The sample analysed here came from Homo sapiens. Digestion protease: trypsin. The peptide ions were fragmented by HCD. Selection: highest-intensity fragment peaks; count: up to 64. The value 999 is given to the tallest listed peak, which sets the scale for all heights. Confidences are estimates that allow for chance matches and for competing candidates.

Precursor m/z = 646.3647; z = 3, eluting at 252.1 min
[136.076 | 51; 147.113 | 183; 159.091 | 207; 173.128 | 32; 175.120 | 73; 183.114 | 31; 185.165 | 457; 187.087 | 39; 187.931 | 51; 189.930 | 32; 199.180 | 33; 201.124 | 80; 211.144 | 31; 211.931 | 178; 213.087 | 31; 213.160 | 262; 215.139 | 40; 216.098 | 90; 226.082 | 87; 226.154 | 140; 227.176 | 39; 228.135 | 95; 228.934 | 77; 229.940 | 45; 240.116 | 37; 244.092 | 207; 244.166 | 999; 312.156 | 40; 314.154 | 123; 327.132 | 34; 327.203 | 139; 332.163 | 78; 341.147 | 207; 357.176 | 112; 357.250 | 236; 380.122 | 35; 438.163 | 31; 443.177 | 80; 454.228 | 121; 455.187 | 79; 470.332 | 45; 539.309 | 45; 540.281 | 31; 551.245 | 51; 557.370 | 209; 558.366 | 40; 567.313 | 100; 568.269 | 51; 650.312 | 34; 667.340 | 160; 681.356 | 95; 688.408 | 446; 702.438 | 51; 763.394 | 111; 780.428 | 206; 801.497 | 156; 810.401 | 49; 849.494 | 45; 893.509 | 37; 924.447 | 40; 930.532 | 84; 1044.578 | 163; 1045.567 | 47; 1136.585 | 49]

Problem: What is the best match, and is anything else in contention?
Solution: LVNPDQLLNEIMSILPK
Confidence: confident, 99%

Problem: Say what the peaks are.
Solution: 147.113 (y1 +K), 244.166 (y2 +P), 357.250 (y3 +L), 470.332 (y4 +I), 557.370 (y5 +S), 688.408 (y6 +M), 801.497 (y7 +I), 930.532 (y8 +E), 1044.578 (y9 +N), 213.160 (b2 +LV), 327.203 (b3 +N), 667.340 (b6 +PDQ), 780.428 (b7 +L), 893.509 (b8 +L), 1136.585 (b10 +NE), 226.154 (y2-H2O), 650.312 (b6-NH3), 763.394 (b7-NH3), 185.165 (a2), 173.128 (internal SI-CO), 183.114 (internal SI-H2O), 199.180 (internal LL-CO), 201.124 (internal SI), 211.144 (internal LP), 213.087 (internal PD), 216.098 (internal DQ-CO), 227.176 (internal LL), 228.135 (internal LN), 244.092 (internal DQ), 314.154 (internal IMS-H2O), 327.132 (internal NPD), 332.163 (internal IMS), 341.147 (internal PDQ), 357.176 (internal DQL), 454.228 (internal PDQL), 455.187 (internal NPDQ), 567.313 (internal PDQLL), 681.356 (internal PDQLLN)

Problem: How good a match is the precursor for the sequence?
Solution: Theoretical m/z = 646.3641, thus error = +1.0 ppm.